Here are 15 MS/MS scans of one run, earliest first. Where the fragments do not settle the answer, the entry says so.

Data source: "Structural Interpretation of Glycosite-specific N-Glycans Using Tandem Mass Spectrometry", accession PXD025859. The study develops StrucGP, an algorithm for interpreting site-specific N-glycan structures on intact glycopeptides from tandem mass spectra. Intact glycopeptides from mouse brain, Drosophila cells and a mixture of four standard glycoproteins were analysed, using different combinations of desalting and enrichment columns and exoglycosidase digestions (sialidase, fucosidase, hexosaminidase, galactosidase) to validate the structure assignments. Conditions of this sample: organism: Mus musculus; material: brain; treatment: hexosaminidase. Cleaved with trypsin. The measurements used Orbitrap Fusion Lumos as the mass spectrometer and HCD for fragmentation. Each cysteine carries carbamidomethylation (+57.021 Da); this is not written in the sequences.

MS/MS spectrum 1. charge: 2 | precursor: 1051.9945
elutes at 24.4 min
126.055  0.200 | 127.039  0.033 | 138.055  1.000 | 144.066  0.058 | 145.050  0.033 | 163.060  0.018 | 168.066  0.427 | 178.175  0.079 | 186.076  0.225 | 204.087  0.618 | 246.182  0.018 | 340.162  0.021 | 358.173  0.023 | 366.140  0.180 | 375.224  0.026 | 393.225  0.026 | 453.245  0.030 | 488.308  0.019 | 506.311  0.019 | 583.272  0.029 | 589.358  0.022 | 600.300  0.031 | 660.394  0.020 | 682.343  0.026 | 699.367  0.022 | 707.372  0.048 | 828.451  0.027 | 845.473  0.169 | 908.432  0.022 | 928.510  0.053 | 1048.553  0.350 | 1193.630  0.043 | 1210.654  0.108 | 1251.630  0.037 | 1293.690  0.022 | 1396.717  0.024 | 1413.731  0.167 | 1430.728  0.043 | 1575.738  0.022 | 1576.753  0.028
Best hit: VGVHIN[+892.3172]NTQTK (prob. 90%)
Fragment annotation: 393.225 is b4; 506.311 is b5; 138.055 is ox HexNAc fragment; 144.066 is ox HexNAc fragment; 168.066 is ox HexNAc-2H2O; 186.076 is ox HexNAc-H2O; 204.087 is ox HexNAc; 366.140 is ox HexHexNAc; 707.372 is Y1++; 1210.654 is Y0; 1413.731 is Y1

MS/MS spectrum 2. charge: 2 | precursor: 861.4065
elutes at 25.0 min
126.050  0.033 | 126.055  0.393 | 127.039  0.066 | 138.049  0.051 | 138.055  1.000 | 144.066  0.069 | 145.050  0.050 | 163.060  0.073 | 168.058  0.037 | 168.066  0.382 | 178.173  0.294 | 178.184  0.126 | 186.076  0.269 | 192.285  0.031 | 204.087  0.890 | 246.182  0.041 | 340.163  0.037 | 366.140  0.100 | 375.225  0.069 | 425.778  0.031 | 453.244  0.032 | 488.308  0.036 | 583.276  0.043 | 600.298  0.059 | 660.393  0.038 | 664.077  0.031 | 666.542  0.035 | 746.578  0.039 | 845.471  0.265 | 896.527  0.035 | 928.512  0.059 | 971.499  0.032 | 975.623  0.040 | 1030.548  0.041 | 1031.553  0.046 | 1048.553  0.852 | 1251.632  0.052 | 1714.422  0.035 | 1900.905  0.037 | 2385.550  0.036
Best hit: ANATIEVK plus an N-glycan near 876 Da; its composition is open (prob. 90%)
Fragment annotation: 246.182 is y2; 375.225 is y3; 488.308 is y4; 660.393 is y6; 600.298 is b6; 340.163 is b4-H2O; 453.244 is b5-H2O; 583.276 is b6-NH3; 138.055 is ox HexNAc fragment; 144.066 is ox HexNAc fragment; 168.066 is ox HexNAc-2H2O; 186.076 is ox HexNAc-H2O; 204.087 is ox HexNAc; 366.140 is ox HexHexNAc; 845.471 is Y0; 1048.553 is Y1; 1251.632 is Y2

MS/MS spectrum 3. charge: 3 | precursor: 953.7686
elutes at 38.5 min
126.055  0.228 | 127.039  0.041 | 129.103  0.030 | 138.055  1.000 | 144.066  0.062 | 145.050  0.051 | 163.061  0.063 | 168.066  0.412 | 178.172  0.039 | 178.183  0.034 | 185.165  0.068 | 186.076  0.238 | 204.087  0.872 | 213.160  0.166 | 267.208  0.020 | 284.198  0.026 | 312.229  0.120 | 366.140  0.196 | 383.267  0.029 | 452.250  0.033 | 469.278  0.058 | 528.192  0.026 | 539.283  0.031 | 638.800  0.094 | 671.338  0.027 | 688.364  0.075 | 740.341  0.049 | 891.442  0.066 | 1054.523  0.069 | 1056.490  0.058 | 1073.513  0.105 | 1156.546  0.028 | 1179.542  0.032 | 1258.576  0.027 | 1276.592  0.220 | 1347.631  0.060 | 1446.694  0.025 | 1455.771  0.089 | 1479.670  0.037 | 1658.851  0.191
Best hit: VLVAPPSEEAN[+1403.5073]TTK (prob. 90%)
Fragment annotation: 1073.513 is y10; 213.160 is b2; 312.229 is b3; 383.267 is b4; 129.103 is y1-H2O; 1056.490 is y10-NH3; 185.165 is a2; 138.055 is ox HexNAc fragment; 144.066 is ox HexNAc fragment; 168.066 is ox HexNAc-2H2O; 186.076 is ox HexNAc-H2O; 204.087 is ox HexNAc; 366.140 is ox HexHexNAc; 528.192 is ox Hex2HexNAc; 1455.771 is Y0; 1658.851 is Y1; 284.198 is internal LVA

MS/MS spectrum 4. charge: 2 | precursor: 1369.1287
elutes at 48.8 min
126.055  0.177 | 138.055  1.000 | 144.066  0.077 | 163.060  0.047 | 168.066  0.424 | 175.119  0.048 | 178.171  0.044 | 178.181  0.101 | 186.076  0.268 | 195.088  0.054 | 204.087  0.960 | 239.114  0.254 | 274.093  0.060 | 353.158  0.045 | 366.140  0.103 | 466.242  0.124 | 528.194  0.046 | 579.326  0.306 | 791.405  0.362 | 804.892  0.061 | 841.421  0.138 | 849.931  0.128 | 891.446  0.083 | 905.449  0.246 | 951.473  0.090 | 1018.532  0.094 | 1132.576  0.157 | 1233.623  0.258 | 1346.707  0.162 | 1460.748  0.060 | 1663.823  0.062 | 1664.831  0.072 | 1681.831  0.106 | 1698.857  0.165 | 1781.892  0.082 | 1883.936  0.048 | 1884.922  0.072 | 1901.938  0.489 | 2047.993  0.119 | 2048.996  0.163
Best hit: THNLTNLNPDLQYR carrying about 1038 Da of N-glycan of unsettled composition (prob. 90%)
Fragment annotation: 175.119 is y1; 579.326 is y4; 791.405 is y6; 905.449 is y7; 1018.532 is y8; 1132.576 is y9; 1346.707 is y11; 1460.748 is y12; 239.114 is b2; 353.158 is b3; 466.242 is b4; 1233.623 is b11; 138.055 is ox HexNAc fragment; 144.066 is ox HexNAc fragment; 168.066 is ox HexNAc-2H2O; 186.076 is ox HexNAc-H2O; 204.087 is ox HexNAc; 366.140 is ox HexHexNAc; 528.194 is ox Hex2HexNAc; 849.931 is Y0++; 951.473 is Y1++; 1698.857 is Y0; 1901.938 is Y1; 2047.993 is Y1+Fuc; 2048.996 is Y1+Fuc isotope

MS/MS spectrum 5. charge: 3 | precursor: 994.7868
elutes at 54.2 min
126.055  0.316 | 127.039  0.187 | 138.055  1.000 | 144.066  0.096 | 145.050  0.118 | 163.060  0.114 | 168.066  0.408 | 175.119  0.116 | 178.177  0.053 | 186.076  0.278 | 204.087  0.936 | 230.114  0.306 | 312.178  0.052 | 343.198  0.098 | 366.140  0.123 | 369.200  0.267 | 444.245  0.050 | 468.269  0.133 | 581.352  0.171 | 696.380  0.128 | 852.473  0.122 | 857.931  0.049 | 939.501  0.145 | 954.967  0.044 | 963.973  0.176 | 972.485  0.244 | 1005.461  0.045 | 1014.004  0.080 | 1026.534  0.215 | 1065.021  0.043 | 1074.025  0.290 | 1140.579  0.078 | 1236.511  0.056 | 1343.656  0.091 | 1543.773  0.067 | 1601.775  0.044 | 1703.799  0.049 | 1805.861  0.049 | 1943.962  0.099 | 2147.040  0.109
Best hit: TQLTCSLNSSGVDIVGHR with an N-glycan of about 1038 Da, composition not settled (prob. 90%)
Fragment annotation: 175.119 is y1; 312.178 is y2; 369.200 is y3; 468.269 is y4; 581.352 is y5; 696.380 is y6; 852.473 is y8; 939.501 is y9; 1026.534 is y10; 1140.579 is y11; 1601.775 is y15; 857.931 is y16++; 230.114 is b2; 343.198 is b3; 444.245 is b4; 1005.461 is b9; 138.055 is ox HexNAc fragment; 144.066 is ox HexNAc fragment; 168.066 is ox HexNAc-2H2O; 186.076 is ox HexNAc-H2O; 204.087 is ox HexNAc; 366.140 is ox HexHexNAc; 972.485 is Y0++; 1074.025 is Y1++; 1943.962 is Y0; 2147.040 is Y1

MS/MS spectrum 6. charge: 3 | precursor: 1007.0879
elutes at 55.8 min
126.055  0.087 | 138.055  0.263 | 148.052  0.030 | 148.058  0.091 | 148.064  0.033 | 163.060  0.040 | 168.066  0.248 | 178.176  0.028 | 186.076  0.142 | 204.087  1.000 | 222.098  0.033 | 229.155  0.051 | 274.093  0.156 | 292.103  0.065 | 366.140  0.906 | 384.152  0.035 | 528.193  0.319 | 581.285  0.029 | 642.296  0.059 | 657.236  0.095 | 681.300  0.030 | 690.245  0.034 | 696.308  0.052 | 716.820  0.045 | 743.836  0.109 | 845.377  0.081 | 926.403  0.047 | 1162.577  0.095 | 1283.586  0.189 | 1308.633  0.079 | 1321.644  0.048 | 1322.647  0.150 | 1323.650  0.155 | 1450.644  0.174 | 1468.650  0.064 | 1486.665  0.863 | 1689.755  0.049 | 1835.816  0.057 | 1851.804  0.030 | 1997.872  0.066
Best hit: no peptide assigned

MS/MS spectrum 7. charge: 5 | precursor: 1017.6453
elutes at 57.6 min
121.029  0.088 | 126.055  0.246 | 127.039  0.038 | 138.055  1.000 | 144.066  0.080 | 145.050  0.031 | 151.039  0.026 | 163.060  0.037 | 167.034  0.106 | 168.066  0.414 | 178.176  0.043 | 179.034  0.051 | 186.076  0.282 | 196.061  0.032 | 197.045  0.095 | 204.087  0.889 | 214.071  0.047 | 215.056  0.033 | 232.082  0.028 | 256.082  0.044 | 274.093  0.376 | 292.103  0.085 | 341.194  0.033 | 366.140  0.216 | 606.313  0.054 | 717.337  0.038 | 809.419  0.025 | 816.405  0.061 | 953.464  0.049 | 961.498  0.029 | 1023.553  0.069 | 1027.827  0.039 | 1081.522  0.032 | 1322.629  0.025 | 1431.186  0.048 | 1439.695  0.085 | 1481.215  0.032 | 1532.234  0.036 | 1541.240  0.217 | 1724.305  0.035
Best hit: VFFGEHVHGATINFTMENQIHQHGK plus an N-glycan near 2206 Da; its composition is open (prob. 90%)
Fragment annotation: 341.194 is y3; 606.313 is y5; 961.498 is y8; 1322.629 is y11; 717.337 is b6; 816.405 is b7; 953.464 is b8; 1081.522 is b10; 138.055 is ox HexNAc fragment; 144.066 is ox HexNAc fragment; 168.066 is ox HexNAc-2H2O; 186.076 is ox HexNAc-H2O; 204.087 is ox HexNAc; 274.093 is ox NeuAc-H2O; 292.103 is ox NeuAc; 366.140 is ox HexHexNAc; 1027.827 is Y1+++; 1439.695 is Y0++; 1541.240 is Y1++

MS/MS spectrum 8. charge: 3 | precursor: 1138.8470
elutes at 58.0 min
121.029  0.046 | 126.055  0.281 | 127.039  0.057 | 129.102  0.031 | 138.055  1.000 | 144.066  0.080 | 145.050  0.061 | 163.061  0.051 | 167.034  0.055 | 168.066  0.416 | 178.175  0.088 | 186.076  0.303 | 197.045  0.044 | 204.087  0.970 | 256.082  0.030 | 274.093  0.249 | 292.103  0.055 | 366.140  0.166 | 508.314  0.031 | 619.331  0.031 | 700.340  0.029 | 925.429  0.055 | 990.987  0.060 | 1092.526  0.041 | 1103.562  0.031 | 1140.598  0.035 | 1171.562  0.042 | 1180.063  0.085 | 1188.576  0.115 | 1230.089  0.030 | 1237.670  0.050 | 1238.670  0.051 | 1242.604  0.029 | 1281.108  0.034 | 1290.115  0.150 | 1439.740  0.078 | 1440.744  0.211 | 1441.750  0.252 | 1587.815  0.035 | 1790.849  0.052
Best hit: no reliable match

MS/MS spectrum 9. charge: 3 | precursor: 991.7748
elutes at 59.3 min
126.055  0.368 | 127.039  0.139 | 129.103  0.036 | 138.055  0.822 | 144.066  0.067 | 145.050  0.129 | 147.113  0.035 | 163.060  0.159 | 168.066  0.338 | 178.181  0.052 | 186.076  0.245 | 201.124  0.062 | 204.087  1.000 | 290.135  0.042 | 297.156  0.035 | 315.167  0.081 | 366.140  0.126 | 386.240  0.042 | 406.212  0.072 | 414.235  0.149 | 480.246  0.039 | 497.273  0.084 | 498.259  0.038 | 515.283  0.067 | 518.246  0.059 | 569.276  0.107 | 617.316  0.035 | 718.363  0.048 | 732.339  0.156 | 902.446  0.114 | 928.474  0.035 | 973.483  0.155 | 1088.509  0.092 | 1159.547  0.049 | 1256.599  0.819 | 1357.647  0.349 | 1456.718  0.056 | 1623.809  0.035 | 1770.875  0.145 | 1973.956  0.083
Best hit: ISNVTPADAGIYYCVK with an N-glycan of about 1200 Da, composition not settled, taking the precursor as the M+2 isotope peak (prob. 90%)
Fragment annotation: 147.113 is y1; 406.212 is y3; 569.276 is y4; 732.339 is y5; 902.446 is y7; 973.483 is y8; 1088.509 is y9; 1159.547 is y10; 1256.599 is y11; 1357.647 is y12; 1456.718 is y13; 201.124 is b2; 315.167 is b3; 414.235 is b4; 515.283 is b5; 129.103 is y1-H2O; 297.156 is b3-H2O; 497.273 is b5-H2O; 498.259 is b5-NH3; 386.240 is a4; 138.055 is ox HexNAc fragment; 144.066 is ox HexNAc fragment; 168.066 is ox HexNAc-2H2O; 186.076 is ox HexNAc-H2O; 204.087 is ox HexNAc; 366.140 is ox HexHexNAc; 1770.875 is Y0; 1973.956 is Y1

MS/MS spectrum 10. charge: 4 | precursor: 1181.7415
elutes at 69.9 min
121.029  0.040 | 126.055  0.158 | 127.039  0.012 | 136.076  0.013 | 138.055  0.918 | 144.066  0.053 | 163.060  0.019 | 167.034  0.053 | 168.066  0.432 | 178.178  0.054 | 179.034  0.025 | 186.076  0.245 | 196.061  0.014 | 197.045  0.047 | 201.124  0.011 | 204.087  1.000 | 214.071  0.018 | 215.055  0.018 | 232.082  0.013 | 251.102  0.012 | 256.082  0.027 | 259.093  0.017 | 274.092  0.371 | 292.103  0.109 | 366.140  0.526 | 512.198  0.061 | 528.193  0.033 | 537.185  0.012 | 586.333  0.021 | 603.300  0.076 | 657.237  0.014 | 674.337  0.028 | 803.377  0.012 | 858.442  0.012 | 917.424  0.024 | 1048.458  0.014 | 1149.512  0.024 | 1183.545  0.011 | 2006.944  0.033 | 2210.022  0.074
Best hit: AVISMLNETMNEAPEETK with an N-glycan of about 2717 Da, composition not settled (prob. 90%)
Fragment annotation: 603.300 is y5; 674.337 is y6; 803.377 is y7; 917.424 is y8; 1048.458 is y9; 1149.512 is y10; 858.442 is b8; 138.055 is ox HexNAc fragment; 144.066 is ox HexNAc fragment; 168.066 is ox HexNAc-2H2O; 186.076 is ox HexNAc-H2O; 204.087 is ox HexNAc; 274.092 is ox NeuAc-H2O; 292.103 is ox NeuAc; 366.140 is ox HexHexNAc; 512.198 is ox HexHexNAcFuc; 528.193 is ox Hex2HexNAc; 657.237 is ox HexHexNAcNeuAc; 2006.944 is Y0; 2210.022 is Y1; 201.124 is internal IS; 259.093 is internal EE

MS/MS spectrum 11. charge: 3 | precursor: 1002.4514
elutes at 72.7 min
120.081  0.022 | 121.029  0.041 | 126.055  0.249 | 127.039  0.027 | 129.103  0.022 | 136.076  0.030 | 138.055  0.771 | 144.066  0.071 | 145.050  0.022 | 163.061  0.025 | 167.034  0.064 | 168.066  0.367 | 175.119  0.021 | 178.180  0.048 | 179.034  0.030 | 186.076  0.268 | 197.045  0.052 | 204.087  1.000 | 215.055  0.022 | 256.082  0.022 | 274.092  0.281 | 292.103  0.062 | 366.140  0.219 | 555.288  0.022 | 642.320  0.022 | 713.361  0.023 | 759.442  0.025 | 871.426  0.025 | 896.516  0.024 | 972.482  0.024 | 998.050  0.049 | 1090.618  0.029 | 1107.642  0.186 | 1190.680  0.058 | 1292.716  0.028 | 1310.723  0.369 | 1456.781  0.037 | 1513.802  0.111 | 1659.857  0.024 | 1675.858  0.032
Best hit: none found

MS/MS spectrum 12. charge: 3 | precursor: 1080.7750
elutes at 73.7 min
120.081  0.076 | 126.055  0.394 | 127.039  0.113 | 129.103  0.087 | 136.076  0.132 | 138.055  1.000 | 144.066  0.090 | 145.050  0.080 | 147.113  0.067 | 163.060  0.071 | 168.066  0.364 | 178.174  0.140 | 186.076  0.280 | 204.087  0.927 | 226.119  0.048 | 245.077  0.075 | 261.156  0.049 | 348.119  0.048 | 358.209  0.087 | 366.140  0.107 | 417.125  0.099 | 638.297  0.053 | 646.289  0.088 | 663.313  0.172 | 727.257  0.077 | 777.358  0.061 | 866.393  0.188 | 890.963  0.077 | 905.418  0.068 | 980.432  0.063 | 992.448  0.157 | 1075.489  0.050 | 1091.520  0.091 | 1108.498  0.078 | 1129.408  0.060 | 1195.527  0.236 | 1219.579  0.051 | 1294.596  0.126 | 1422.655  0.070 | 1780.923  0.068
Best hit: VSGANPMSSNK, glycosylated (about 2148 Da of glycan, composition uncertain), taking the precursor as the M+1 isotope peak (prob. 90%)
Fragment annotation: 147.113 is y1; 261.156 is y2; 663.313 is y6; 777.358 is y7; 905.418 is y9; 992.448 is y10; 129.103 is y1-H2O; 646.289 is y6-NH3; 226.119 is b3-H2O; 138.055 is ox HexNAc fragment; 144.066 is ox HexNAc fragment; 168.066 is ox HexNAc-2H2O; 186.076 is ox HexNAc-H2O; 204.087 is ox HexNAc; 366.140 is ox HexHexNAc; 1091.520 is Y0; 1294.596 is Y1

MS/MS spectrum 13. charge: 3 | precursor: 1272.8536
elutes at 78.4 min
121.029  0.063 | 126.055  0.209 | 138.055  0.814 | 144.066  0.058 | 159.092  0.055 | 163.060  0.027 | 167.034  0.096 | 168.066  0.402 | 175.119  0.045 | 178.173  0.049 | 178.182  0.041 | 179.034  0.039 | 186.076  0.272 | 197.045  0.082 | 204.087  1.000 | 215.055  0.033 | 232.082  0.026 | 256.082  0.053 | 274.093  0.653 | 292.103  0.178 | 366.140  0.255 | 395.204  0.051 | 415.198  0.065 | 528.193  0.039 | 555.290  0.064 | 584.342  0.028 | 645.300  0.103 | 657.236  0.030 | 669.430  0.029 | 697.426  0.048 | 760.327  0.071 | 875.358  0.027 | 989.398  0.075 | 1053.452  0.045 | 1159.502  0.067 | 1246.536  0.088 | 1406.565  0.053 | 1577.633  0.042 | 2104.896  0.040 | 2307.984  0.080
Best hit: LDWLGNCSGLNDDSYGYR with an N-glycan of about 1712 Da, composition not settled (prob. 90%)
Fragment annotation: 175.119 is y1; 395.204 is y3; 645.300 is y5; 760.327 is y6; 875.358 is y7; 989.398 is y8; 1159.502 is y10; 1246.536 is y11; 1406.565 is y12; 1577.633 is y14; 415.198 is b3; 138.055 is ox HexNAc fragment; 144.066 is ox HexNAc fragment; 168.066 is ox HexNAc-2H2O; 186.076 is ox HexNAc-H2O; 204.087 is ox HexNAc; 366.140 is ox HexHexNAc; 528.193 is ox Hex2HexNAc; 2104.896 is Y0; 2307.984 is Y1; 159.092 is imm(W)

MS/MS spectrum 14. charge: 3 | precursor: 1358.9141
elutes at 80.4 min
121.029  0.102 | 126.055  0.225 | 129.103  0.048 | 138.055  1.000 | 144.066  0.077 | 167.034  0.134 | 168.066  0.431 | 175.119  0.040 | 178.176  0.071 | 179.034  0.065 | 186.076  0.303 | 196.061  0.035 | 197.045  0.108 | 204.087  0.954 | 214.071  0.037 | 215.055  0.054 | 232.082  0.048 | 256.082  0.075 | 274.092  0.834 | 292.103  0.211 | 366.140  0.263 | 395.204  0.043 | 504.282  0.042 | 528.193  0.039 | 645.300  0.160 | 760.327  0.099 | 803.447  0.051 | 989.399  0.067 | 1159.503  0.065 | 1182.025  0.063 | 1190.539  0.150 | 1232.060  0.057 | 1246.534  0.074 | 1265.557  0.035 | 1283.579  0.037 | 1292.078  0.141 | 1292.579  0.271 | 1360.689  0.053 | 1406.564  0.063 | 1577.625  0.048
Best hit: FKLDWLGNCSGLNDDSYGYR with an N-glycan of about 1695 Da, composition not settled (prob. 90%)
Fragment annotation: 175.119 is y1; 395.204 is y3; 645.300 is y5; 760.327 is y6; 989.399 is y8; 1159.503 is y10; 1246.534 is y11; 1406.564 is y12; 1577.625 is y14; 504.282 is b4; 803.447 is b6; 138.055 is ox HexNAc fragment; 144.066 is ox HexNAc fragment; 168.066 is ox HexNAc-2H2O; 186.076 is ox HexNAc-H2O; 204.087 is ox HexNAc; 274.092 is ox NeuAc-H2O; 292.103 is ox NeuAc; 366.140 is ox HexHexNAc; 528.193 is ox Hex2HexNAc; 1190.539 is Y0++; 1292.078 is Y1++; 1292.579 is Y1++ isotope

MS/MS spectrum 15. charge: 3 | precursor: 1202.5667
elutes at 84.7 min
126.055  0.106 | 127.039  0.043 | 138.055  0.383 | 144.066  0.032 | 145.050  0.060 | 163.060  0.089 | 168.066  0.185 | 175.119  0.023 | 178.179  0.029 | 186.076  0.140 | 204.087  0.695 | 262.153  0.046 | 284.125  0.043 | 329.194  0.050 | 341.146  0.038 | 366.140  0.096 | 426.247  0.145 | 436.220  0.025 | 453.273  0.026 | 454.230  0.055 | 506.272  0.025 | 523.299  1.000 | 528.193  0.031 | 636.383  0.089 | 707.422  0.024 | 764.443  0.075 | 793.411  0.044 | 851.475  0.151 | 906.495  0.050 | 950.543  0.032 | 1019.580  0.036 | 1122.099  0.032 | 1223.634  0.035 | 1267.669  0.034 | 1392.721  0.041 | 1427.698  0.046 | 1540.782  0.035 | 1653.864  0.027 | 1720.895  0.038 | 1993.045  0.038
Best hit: IGPGEPLELLCNVSGALPPPGR carrying about 1363 Da of N-glycan of unsettled composition (prob. 90%)
Fragment annotation: 175.119 is y1; 329.194 is y3; 426.247 is y4; 523.299 is y5; 262.153 is y5++; 636.383 is y6; 707.422 is y7; 764.443 is y8; 851.475 is y9; 950.543 is y10; 454.230 is b5; 793.411 is b8; 906.495 is b9; 1019.580 is b10; 1392.721 is b13; 1720.895 is b17; 506.272 is y5-NH3; 436.220 is b5-H2O; 138.055 is ox HexNAc fragment; 144.066 is ox HexNAc fragment; 168.066 is ox HexNAc-2H2O; 186.076 is ox HexNAc-H2O; 204.087 is ox HexNAc; 366.140 is ox HexHexNAc; 528.193 is ox Hex2HexNAc; 1122.099 is Y0++; 1223.634 is Y1++; 284.125 is internal PGE; 341.146 is internal GPGE; 453.273 is internal PLEL